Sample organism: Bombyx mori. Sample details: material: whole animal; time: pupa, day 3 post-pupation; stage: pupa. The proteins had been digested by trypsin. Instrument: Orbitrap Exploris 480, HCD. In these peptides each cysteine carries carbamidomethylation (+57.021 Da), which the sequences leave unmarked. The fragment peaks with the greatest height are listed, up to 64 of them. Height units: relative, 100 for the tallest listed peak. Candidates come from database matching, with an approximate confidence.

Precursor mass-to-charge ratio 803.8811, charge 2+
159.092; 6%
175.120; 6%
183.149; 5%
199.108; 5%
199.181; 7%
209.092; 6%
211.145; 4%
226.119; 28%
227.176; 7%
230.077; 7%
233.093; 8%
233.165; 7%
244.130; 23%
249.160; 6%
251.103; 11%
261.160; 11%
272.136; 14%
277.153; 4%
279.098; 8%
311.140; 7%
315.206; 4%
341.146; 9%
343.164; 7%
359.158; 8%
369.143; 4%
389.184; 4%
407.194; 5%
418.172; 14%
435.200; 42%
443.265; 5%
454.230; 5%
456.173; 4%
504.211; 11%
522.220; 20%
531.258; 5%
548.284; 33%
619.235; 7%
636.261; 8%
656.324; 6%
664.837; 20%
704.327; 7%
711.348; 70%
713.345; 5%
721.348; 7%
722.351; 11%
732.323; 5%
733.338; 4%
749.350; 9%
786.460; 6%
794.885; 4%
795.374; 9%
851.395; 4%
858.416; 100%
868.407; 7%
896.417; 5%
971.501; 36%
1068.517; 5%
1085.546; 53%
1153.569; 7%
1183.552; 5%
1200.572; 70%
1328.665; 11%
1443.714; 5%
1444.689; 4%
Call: YDKDNLFYIYN(-17.03)R (75%)
Measured neutral mass: 1605.748 Da
Peak labels:
y1 +R 175.12
y2 +N(-17.03) 272.14
y3 +Y 435.20
y4 +I 548.28
y5 +Y 711.35
y6 +F 858.42
y7 +L 971.50
y8 +N 1085.55
y9 +D 1200.57
y10 +K 1328.67
y10++ 664.84
y11++ +D 722.35
b2 +YD 279.10
b3 +K 407.19
b4 +D 522.22
b5 +N 636.26
b6 +L 749.35
b7 +F 896.42
y3-NH3 418.17
y4-NH3 531.26
y8-NH3 1068.52
y9-NH3 1183.55
y10-NH3++ 656.32
y11-H2O++ 713.35
b3-H2O 389.18
b4-H2O 504.21
b5-NH3 619.24
b6-NH3 732.32
a2 251.10
parent-H2O++ 794.89
parent-NH3++ 795.37
DN internal 230.08
LF-CO internal 233.17
DK internal 244.13
YI-CO internal 249.16
LF internal 261.16
YI internal 277.15
FY internal 311.14
DNL internal 343.16
DKD internal 359.16